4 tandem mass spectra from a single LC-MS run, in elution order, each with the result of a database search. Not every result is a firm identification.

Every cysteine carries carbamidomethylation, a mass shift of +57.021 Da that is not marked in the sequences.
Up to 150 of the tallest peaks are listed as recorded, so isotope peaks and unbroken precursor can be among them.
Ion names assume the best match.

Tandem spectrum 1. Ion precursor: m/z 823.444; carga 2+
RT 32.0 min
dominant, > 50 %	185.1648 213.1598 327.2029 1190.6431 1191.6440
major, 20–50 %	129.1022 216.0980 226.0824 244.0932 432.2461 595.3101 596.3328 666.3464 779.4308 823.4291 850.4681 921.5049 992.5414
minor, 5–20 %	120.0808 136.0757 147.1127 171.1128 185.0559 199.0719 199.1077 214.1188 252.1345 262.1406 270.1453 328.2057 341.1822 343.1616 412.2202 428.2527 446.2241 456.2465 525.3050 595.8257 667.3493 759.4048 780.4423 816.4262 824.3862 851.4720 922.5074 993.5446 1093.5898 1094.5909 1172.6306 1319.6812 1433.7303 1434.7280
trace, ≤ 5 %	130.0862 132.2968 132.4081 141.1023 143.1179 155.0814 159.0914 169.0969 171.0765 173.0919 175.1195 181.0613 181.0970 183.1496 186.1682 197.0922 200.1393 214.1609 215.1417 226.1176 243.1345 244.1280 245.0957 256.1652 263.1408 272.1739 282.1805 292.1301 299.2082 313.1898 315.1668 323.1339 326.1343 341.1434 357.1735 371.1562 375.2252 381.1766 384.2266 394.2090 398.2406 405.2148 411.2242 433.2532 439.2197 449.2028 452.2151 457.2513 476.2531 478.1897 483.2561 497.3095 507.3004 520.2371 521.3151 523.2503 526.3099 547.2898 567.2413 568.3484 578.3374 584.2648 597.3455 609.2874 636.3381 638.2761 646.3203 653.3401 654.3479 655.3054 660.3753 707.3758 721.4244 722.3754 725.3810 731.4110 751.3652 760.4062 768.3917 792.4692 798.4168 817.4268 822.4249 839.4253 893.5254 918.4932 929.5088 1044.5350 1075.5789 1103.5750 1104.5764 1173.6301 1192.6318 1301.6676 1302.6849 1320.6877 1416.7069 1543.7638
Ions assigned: none made
Ranked matches: no peptide assigned

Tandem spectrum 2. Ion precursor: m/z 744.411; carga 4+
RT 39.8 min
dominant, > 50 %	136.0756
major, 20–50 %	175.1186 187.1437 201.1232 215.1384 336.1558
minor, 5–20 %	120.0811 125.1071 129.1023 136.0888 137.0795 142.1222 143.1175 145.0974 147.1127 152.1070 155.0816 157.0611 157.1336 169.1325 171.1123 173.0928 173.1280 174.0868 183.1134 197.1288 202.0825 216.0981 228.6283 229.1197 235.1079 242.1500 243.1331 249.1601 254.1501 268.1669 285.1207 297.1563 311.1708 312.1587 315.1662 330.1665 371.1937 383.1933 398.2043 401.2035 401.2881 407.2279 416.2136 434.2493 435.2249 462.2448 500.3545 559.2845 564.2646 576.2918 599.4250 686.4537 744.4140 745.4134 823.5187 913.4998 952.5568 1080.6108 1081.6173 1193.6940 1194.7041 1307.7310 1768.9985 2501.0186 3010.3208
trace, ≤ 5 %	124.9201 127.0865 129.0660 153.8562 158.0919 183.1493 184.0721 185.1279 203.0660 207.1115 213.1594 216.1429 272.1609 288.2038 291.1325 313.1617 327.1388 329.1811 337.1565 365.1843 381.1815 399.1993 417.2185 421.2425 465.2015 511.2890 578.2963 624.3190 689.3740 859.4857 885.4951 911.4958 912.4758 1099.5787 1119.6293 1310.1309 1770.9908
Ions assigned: 175.1186 y1 +R, 288.2038 y2 +I, 401.2881 y3 +L, 500.3545 y4 +V, 599.4250 y5 +V, 686.4537 y6 +S, 823.5187 y7 +H, 952.5568 y8 +E, 1080.6108 y9 +Q, 1193.6940 y10 +L, 1307.7310 y11 +N, 1768.9985 y16, 215.1384 b2 +LT, 329.1811 b3 +N, 416.2136 b4 +S, 158.0919 y1-NH3, 197.1288 b2-H2O, 311.1708 b3-H2O, 312.1587 b3-NH3, 398.2043 b4-H2O, 511.2890 b5-H2O, 911.4958 b9-H2O, 912.4758 b9-NH3, 187.1437 a2, 254.1501 internal-VTA-H2O, 268.1669 internal-IPG, 272.1609 internal-VTA, 297.1563 internal-NSI-H2O, 315.1662 internal-NSI, 330.1665 internal-SIE, 336.1558 internal-TAY, 371.1937 internal-LQE, 401.2035 internal-EVTA, 435.2249 internal-VTAY, 462.2448 internal-PGIGH, 576.2918 internal-PGIGHN, 136.0756 immonium Y, 137.0795 immonium Y isotope, 216.1429 b2 isotope, 337.1565 internal-TAY isotope, 417.2185 b4 isotope, 1081.6173 y9 isotope, 1194.7041 y10 isotope
Ranked matches:
* LTNSIEVTAYIPGIGHNLQEHSVVLIR at M+1	confident
Calculated mass: 2972.6084 Da
Cleavages seen: 15 of 26
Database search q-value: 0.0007
Stretches of unproven order: L1-T2, I5-I11, P12-H16

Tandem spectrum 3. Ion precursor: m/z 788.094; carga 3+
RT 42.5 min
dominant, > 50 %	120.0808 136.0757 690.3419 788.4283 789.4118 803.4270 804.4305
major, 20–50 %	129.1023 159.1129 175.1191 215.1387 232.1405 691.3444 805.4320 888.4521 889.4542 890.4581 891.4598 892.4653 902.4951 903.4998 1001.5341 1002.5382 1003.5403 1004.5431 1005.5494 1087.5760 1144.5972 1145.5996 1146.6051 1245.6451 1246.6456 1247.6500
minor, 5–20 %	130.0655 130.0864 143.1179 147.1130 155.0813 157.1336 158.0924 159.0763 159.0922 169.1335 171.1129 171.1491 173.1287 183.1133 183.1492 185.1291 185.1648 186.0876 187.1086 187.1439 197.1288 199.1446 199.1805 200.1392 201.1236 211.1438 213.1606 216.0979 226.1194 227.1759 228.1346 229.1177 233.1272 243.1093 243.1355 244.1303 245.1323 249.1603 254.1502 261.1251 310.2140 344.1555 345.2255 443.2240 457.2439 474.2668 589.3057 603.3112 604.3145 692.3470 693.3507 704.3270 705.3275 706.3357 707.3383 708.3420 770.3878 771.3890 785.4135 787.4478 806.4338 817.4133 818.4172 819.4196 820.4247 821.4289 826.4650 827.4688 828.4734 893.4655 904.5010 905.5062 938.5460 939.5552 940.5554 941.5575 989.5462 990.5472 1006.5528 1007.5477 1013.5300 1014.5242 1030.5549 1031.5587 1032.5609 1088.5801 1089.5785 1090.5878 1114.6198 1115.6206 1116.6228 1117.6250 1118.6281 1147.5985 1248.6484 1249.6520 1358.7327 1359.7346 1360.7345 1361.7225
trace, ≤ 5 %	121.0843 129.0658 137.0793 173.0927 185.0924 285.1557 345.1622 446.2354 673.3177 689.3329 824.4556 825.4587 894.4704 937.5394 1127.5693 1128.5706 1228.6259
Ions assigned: 175.1191 y1 +R, 232.1405 y2 +G, 345.2255 y3 +L, 474.2668 y4 +E, 603.3112 y5 +E, 690.3419 y6 +S, 803.4270 y7 +I, 902.4951 y8 +V, 1030.5549 y9 +Q, 1087.5760 y10 +G, 1144.5972 y11 +G, 1245.6451 y12 +T, 1358.7327 y13 +L, 200.1392 b2 +KA, 589.3057 b5 +M(+15.99)LE, 704.3270 b6 +D, 817.4133 b7 +I, 888.4521 b8 +A, 1001.5341 b9 +I, 1114.6198 b10 +L, 158.0924 y1-NH3, 457.2439 y4-NH3, 673.3177 y6-NH3, 785.4135 y7-H2O, 1013.5300 y9-NH3, 1127.5693 y11-NH3, 1228.6259 y12-NH3, 183.1133 b2-NH3, 344.1555 b6-NH3(2+), 824.4556 b8-CH4SO, 937.5394 b9-CH4SO, 826.4650 b16-H2O(2+), 143.1179 internal-LG-CO, 157.1336 internal-IA-CO, 159.0763 internal-TG, 171.1129 internal-LG, 173.1287 internal-IS-CO, 185.1291 internal-IA, 185.1648 internal-VI-CO, 186.0876 internal-GQ, 187.1439 internal-LT-CO, 197.1288 internal-LT-H2O, 199.1805 internal-IL-CO, 201.1236 internal-IS, 213.1606 internal-VI, 215.1387 internal-LT, 216.0979 internal-TGG, 227.1759 internal-IL, 228.1346 internal-QV, 229.1177 internal-DI, 243.1093 internal-GGQ, 243.1355 internal-LE, 261.1251 internal-M(+15.99)L, 285.1557 internal-GQV, 604.3145 y5 isotope, 691.3444 y6 isotope, 692.3470 y6 2nd isotope, 693.3507 y6 3rd isotope, 705.3275 b6 isotope, 706.3357 b6 2nd isotope, 707.3383 b6 3rd isotope, 804.4305 y7 isotope, 805.4320 y7 2nd isotope, 806.4338 y7 3rd isotope, 818.4172 b7 isotope, 819.4196 b7 2nd isotope, 820.4247 b7 3rd isotope, 825.4587 b8-CH4SO isotope, 889.4542 b8 isotope, 890.4581 b8 2nd isotope, 891.4598 b8 3rd isotope, 903.4998 y8 isotope, 904.5010 y8 2nd isotope, 905.5062 y8 3rd isotope, 938.5460 b9-CH4SO isotope, 939.5552 b9-CH4SO 2nd isotope, 940.5554 b9-CH4SO 3rd isotope, 1002.5382 b9 isotope, 1003.5403 b9 2nd isotope, 1004.5431 b9 3rd isotope, 1014.5242 y9-NH3 isotope, 1031.5587 y9 isotope, 1032.5609 y9 2nd isotope, 1088.5801 y10 isotope, 1089.5785 y10 2nd isotope, 1090.5878 y10 3rd isotope, 1115.6206 b10 isotope, 1116.6228 b10 2nd isotope, 1117.6250 b10 3rd isotope, 1128.5706 y11-NH3 isotope, 1145.5996 y11 isotope, 1146.6051 y11 2nd isotope, 1147.5985 y11 3rd isotope, 1246.6456 y12 isotope, 1247.6500 y12 2nd isotope, 1248.6484 y12 3rd isotope, 1359.7346 y13 isotope, 1360.7345 y13 2nd isotope
Ranked matches:
* KAM(+15.99)LEDIAILTGGQVISEELGR at M+3	confident
Calculated mass: 2358.2465 Da
Cleavages seen: 18 of 21
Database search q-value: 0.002
Stretches of unproven order: K1-A2, M3-E5

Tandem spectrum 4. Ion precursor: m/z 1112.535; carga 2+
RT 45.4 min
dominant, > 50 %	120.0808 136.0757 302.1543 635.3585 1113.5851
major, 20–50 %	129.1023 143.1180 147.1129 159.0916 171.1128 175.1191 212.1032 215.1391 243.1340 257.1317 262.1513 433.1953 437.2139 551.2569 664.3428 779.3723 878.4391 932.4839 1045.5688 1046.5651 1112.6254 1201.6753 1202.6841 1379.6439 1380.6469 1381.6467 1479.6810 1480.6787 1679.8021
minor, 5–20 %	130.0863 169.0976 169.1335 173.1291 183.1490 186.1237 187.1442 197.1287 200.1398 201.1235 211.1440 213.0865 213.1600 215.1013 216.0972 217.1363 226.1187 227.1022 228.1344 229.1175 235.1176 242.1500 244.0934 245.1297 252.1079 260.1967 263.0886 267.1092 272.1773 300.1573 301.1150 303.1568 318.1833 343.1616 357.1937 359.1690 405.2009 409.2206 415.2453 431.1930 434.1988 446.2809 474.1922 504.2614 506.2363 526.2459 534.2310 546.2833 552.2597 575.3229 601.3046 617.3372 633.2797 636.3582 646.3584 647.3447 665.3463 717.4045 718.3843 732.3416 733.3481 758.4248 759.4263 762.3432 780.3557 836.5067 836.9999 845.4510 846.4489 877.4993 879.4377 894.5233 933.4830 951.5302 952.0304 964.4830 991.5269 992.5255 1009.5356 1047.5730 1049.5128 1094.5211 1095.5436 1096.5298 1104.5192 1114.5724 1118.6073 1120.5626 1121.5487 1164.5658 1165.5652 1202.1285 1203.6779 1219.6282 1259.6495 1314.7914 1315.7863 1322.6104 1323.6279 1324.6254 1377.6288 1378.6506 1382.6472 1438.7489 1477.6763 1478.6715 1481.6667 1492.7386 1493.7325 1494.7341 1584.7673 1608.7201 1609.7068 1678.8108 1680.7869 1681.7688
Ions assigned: 147.1129 y1 +K, 260.1967 y2 +I, 446.2809 y3 +W, 575.3229 y4 +E, 646.3584 y5 +A, 717.4045 y6 +A, 171.1128 b2 +AV, 302.1543 b3 +M, 433.1953 b4 +M, 546.2833 b5 +I, 732.3416 b7 +GE, 129.1023 y1-H2O, 130.0863 y1-NH3, 143.1180 a2, 405.2009 a4, 216.0972 internal-GGT, 228.1344 internal-IGG, 300.1573 internal-IGE, 159.0916 immonium W, 303.1568 b3 isotope, 434.1988 b4 isotope, 733.3481 b7 isotope
Ranked matches:
* AVMMIGEIGGTAEEDAAEWIK at M+3	confident
Calculated mass: 2220.0443 Da
Cleavages seen: 11 of 20
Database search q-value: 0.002
Stretches of unproven order: A1-V2, G6-E7, I8-D15

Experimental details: Protease: trypsin. Measured on Q Exactive HF (HCD).